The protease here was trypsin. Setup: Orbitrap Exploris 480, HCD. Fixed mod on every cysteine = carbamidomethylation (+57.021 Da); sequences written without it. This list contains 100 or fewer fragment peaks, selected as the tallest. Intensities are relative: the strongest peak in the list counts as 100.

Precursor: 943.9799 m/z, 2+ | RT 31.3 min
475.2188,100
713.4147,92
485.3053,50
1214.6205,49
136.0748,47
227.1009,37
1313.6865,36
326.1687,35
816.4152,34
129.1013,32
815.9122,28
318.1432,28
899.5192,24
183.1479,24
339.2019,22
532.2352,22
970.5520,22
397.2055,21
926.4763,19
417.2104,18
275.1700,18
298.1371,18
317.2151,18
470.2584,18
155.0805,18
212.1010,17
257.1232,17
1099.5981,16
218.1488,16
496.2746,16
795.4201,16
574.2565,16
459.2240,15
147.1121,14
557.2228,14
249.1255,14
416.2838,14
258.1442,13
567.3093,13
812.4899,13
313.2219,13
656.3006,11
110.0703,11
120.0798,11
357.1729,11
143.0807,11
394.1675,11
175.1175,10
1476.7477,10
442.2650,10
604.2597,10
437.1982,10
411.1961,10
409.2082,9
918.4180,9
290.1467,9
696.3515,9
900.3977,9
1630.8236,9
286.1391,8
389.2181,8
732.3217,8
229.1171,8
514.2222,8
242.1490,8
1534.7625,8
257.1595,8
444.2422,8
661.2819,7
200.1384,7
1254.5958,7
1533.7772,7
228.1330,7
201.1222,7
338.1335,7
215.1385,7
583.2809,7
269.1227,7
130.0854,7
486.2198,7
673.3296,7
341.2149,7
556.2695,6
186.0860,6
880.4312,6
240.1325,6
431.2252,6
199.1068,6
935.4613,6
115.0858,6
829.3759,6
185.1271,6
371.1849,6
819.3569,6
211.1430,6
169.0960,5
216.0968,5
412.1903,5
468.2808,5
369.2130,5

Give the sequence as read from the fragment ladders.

The neutral mass calculated from the precursor m/z 943.9799 and charge 2+ is 1885.945 Da.

For the y series, read from the C-terminus and start from water plus a proton (19.018):
y1 147.1121: +128.0943 = K
y2 218.1488: +71.0367 = A
y3 317.2151: +99.0663 = V
y4 416.2838: +99.0687 = V
y ion 713.4147: +297.1309 = a gap (residues unknown)
y ion 812.4899: +99.0752 = V
y ion 899.5192: +87.0293 = S
y ion 970.5520: +71.0328 = A
y ion 1099.5981: +129.0461 = E
y ion 1214.6205: +115.0224 = D
y ion 1313.6865: +99.0660 = V
y ion 1476.7477: +163.0612 = Y
y ion 1533.7772: +57.0295 = G
y ion 1630.8236: +97.0464 = P
From: last y ion; to: whole peptide (MH+); difference: 256.13 = maybe Q + Q

b series, read from the N-terminus, starting from a proton (1.007):
b2 143.0807: +142.0734 = maybe A + A
b3 257.1232: +114.0425 = N
b5 411.1961: +154.0729 = a gap consistent with G + P
b6 574.2565: +163.0604 = Y
b7 673.3296: +99.0731 = V

Combined: <gap 142.0734>NPGYVDEASV<gap 297.1309>VVAK. These steps give only the mass of each gap.

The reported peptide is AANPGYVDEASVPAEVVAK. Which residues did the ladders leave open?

142.0734: AA, 142.074 by calculation
297.1309: PAE, 297.132 by calculation
The whole peptide comes to 1885.942 Da, against 1885.945 measured.

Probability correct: 99%
Explained peaks: 147.1121 -> y1 | 218.1488 -> y2 | 317.2151 -> y3 | 416.2838 -> y4 | 713.4147 -> y7 | 812.4899 -> y8 | 899.5192 -> y9 | 970.5520 -> y10 | 1099.5981 -> y11 | 1214.6205 -> y12 | 1313.6865 -> y13 | 1476.7477 -> y14 | 1533.7772 -> y15 | 1630.8236 -> y16 | 815.9122 -> y16++ | 143.0807 -> b2 | 257.1232 -> b3 | 411.1961 -> b5 | 574.2565 -> b6 | 673.3296 -> b7 | 129.1013 -> y1-H2O | 130.0854 -> y1-NH3 | 200.1384 -> y2-H2O | 201.1222 -> y2-NH3 | 394.1675 -> b5-NH3 | 656.3006 -> b7-NH3 | 115.0858 -> a2 | 935.4613 -> precursor-NH3++ | 240.1325 -> int. ASV-H2O | 258.1442 -> int. ASV | 269.1227 -> int. NPG | 298.1371 -> int. PAE | 318.1432 -> int. PGY | 397.2055 -> int. VPAE | 417.2104 -> int. PGYV | 496.2746 -> int. PAEVV | 532.2352 -> int. PGYVD | 567.3093 -> int. PAEVVA | 661.2819 -> int. PGYVDE | 136.0748 -> Imm-Y | 816.4152 -> y16++ iso1